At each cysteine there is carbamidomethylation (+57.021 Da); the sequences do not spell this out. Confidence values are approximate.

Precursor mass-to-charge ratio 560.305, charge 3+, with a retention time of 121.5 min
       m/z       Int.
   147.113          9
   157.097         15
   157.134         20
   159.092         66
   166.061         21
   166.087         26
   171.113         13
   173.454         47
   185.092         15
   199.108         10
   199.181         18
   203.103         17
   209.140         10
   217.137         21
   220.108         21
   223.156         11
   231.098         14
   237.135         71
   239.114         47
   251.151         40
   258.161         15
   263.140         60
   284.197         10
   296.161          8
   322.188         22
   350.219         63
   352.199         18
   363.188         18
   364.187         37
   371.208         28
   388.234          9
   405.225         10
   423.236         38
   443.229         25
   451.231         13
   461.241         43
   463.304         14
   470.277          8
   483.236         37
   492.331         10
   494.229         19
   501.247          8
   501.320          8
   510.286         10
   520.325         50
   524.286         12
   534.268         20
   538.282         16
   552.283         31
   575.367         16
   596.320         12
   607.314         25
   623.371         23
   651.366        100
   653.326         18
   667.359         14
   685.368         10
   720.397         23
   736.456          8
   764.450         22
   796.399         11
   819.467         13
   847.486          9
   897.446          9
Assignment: VHLLGMLTEAIHTPF, probability 99%
Modifications: none
Calculated mass: 1677.8912 Da
Explained intensity: 48%
Cleavages seen: 11 of 14
Peptide ends: one end was not made by the enzyme
Residues the ladder does not order: V1-H2, T8-E9, A10-I11
Marked peaks: 166.087 [y1], 209.140 [a2], 237.135 [b2], 263.140 [y2], 284.197 [LLG internal], 322.188 [AIH internal], 350.219 [b3], 352.199 [IHT internal], 364.187 [y3], 423.236 [AIHT internal], 451.231 [EAIH internal], 463.304 [b4], 483.236 [y4-H2O], 492.331 [a5], 501.247 [y4], 520.325 [b5], 524.286 [b10-H2O++], 596.320 [y5-H2O], 623.371 [a6], 651.366 [b6], 667.359 [y6-H2O], 685.368 [y6], 736.456 [a7], 764.450 [b7], 796.399 [y7-H2O], 847.486 [b8-H2O], 897.446 [y8-H2O]

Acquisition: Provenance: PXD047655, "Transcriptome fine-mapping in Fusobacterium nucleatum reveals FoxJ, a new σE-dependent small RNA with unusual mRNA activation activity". This sample is of Fusobacterium nucleatum subsp. nucleatum ATCC 23726 origin. The sample: strain: ATCC 23726; material: cells; genome: NZ_CP028109.1. Protein digestion was performed with trypsin. MS/MS on Orbitrap Fusion, fragmentation by HCD.